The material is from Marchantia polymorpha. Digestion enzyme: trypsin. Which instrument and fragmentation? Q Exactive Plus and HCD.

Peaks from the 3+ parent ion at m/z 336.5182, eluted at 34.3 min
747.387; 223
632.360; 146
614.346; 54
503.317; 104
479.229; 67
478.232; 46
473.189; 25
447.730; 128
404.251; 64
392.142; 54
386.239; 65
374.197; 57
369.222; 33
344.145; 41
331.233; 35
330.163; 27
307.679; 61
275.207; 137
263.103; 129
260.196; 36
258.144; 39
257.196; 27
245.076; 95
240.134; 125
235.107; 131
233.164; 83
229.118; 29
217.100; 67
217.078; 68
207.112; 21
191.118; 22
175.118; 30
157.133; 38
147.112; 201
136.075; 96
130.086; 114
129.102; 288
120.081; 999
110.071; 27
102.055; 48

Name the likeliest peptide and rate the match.
LFDEVEKK (99%)

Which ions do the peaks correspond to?
120.081 -> immonium F; 129.102 -> y1-H2O; 747.387 -> y6; 147.112 -> y1; 632.360 -> y5; 275.207 -> y2; 235.107 -> int(FD-CO); 263.103 -> int(FD); 447.730 -> y7++; 240.134 -> int(EK-H2O); 130.086 -> y1-NH3; 503.317 -> y4; 245.076 -> int(DE); 233.164 -> a2; 386.239 -> y3-H2O; 404.251 -> y3; 307.679 -> y5-H2O++; 374.197 -> y6++; 392.142 -> int(FDE); 614.346 -> y5-H2O; 102.055 -> immonium E; 344.145 -> int(DEV); 258.144 -> int(EK); 229.118 -> int(EV); 257.196 -> y2-H2O; 473.189 -> int(DEVE)

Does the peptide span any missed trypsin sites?
The chain stayed uncut after K7, which makes 1.